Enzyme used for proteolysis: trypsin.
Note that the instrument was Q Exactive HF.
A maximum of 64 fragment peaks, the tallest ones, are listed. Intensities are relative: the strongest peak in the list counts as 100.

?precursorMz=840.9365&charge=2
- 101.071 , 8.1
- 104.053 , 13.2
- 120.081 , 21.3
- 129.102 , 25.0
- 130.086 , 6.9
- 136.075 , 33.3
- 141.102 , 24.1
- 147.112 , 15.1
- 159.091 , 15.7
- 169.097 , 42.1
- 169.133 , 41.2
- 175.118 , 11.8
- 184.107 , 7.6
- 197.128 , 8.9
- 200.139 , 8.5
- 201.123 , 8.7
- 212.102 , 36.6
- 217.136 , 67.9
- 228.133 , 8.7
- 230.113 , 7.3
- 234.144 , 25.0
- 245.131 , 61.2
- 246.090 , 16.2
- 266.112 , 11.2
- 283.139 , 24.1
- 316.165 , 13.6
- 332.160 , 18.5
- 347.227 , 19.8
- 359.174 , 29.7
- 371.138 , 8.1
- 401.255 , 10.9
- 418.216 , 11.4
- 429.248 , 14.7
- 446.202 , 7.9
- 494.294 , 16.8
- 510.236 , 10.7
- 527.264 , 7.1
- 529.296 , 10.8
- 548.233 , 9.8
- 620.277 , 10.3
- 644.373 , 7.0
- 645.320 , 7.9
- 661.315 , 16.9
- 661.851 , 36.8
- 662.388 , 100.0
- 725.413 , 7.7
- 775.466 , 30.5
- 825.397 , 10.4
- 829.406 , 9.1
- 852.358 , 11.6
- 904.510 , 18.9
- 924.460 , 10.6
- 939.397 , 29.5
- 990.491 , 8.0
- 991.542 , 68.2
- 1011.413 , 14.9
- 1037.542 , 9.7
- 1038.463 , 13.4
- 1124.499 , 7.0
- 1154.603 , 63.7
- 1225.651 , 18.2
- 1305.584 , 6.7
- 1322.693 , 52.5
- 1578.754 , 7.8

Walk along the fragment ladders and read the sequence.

Precursor m/z 840.9365 at 2+ works out to 1679.858 Da neutral mass.

The y-ion series, read from the C-terminus, with a start of 19.018 (water plus a proton):
y1 147.112: +128.094 = K
y2 234.144: +87.032 = S
y3 347.227: +113.083 = L/I
y4 494.294: +147.067 = F
y6 662.388: +168.094 = a gap consistent with A + P
y7 775.466: +113.078 = L/I
y8 904.510: +129.044 = E
y9 991.542: +87.032 = S
y10 1154.603: +163.061 = Y
y11 1225.651: +71.048 = A
y12 1322.693: +97.042 = P
The gap from the last y ion to the whole peptide (MH+) is 358.17, which corresponds to an unread stretch

In the b series, reading runs from the N-terminus and begins at a proton (1.007):
b2 245.131: +244.124 = a gap consistent with F + P, or L/I + M
b3 359.174: +114.043 = N
b5 527.264: +168.090 = a gap consistent with A + P

Combined: [gap 244.124]NPAYSEL[gap 168.094]FLSK. These steps give only the mass of each gap. L = Leu or Ile.

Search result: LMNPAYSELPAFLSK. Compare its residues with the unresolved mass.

244.124 Da is LM, whose residues add up to 244.125.
168.094 Da is PA, whose residues add up to 168.090.
Its calculated mass is 1679.859 Da, and the precursor gives 1679.858.

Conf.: almost certain, 99%
Labelled peaks: 662.388 [y6]; 991.542 [y9]; 217.136 [a2]; 1154.603 [y10]; 245.131 [b2]; 1322.693 [y12]; 169.097 [int(PA)]; 661.851 [y12++]; 212.102 [int(NP)]; 136.075 [Imm-Y]; 775.466 [y7]; 359.174 [b3]; 129.102 [y1-H2O]; 234.144 [y2]; 141.102 [int(PA-CO)]; 283.139 [int(NPA)]; 120.081 [Imm-F]; 347.227 [y3]; 904.510 [y8]; 332.160 [int(PAY)]; 1225.651 [y11]; 661.315 [int(PAYSEL)]; 494.294 [y4]; 246.090 [int(MN)]; 147.112 [y1]; 429.248 [int(LPAF)]; 316.165 [int(PAF)]; 104.053 [Imm-M]; 510.236 [b5-NH3]; 548.233 [int(PAYSE)]; 201.123 [int(LS)]; 446.202 [int(NPAY)]; 184.107 [int(NP-CO)]; 527.264 [b5]; 644.373 [y6-H2O]; 130.086 [y1-NH3]